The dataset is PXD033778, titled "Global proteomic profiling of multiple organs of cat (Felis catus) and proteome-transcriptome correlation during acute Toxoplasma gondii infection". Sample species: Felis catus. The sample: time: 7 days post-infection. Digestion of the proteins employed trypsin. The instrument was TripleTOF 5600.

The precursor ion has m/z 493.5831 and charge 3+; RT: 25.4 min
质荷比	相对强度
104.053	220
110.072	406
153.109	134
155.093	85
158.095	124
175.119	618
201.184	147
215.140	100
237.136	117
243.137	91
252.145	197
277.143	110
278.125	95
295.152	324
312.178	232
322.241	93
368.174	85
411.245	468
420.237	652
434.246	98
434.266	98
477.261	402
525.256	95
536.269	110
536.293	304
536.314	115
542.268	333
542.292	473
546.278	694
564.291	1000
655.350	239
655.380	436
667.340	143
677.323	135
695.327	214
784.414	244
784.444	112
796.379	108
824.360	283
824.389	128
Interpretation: [iTRAQ8plex]-DGSMELMVHR (high)
Elemental formula: C54[13C]7H103N18[15N]O19S2
Error: -3.3 ppm
Backbone bonds with an ion: 9 of 9
Organism: Felis catus
Order taken from the database: none
Fragment matches:
104.05 → imm M
110.07 → imm H
158.10 → y1-NH3
175.12 → y1
237.14 → internal-VH
295.15 → y2-NH3
312.18 → y2
368.17 → internal-MVH
411.25 → y3
420.24 → b1
477.26 → b2
525.26 → y4-NH3
536.29 → a3
542.29 → y4
546.28 → b3-H2O
564.29 → b3
655.38 → y5
667.34 → a4
677.32 → b4-H2O
695.33 → b4
784.41 → y6
796.38 → a5
824.39 → b5